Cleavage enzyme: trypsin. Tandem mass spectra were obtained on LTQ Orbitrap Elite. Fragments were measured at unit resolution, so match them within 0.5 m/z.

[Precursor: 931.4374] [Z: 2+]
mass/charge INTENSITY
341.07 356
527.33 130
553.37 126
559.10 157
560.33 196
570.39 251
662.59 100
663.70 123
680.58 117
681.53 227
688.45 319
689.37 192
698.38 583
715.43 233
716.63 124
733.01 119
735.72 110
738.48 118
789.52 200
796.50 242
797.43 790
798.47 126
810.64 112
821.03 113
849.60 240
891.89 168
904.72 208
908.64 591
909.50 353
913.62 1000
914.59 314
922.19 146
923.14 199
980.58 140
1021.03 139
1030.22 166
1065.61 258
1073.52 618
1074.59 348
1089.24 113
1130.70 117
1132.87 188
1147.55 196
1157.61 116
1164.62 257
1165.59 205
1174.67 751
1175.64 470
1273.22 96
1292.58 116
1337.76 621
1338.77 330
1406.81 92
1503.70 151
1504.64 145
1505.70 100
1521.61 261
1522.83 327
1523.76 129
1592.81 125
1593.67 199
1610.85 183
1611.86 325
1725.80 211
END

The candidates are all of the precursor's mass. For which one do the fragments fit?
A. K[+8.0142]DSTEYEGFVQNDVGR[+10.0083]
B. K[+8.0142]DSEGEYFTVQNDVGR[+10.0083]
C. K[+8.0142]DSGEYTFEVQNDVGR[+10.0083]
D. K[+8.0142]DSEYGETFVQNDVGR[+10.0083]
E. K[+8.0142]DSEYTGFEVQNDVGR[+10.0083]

Option: C; peptide: K[+8.0142]DSGEYTFEVQNDVGR[+10.0083]. b and y ions with a match: 14 for A, 14 for B, 18 for C, 15 for D and 16 for E.

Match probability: 99%
Fragment annotation: 341.07 [y3 +VGR[+10.0083]], 570.39 [y5 +ND], 698.38 [y6 +Q], 797.43 [y7 +V], 1073.52 [y9 +FE], 1174.67 [y10 +T], 1337.76 [y11 +Y], 1610.85 [y14 +SGE], 1725.80 [y15 +D], 688.45 [b6], 789.52 [b7 +T], 1065.61 [b9 +FE], 1164.62 [b10 +V], 1292.58 [b11 +Q], 1406.81 [b12 +N], 1521.61 [b13 +D], 553.37 [y5-NH3], 1157.61 [y10-NH3], 1593.67 [y14-NH3], 1147.55 [b10-NH3], 1503.70 [b13-H2O], 1592.81 [y14-H2O or a14], 798.47 [y7 iso1], 1074.59 [y9 iso1], 1165.59 [b10 iso1], 1175.64 [y10 iso1], 1338.77 [y11 iso1]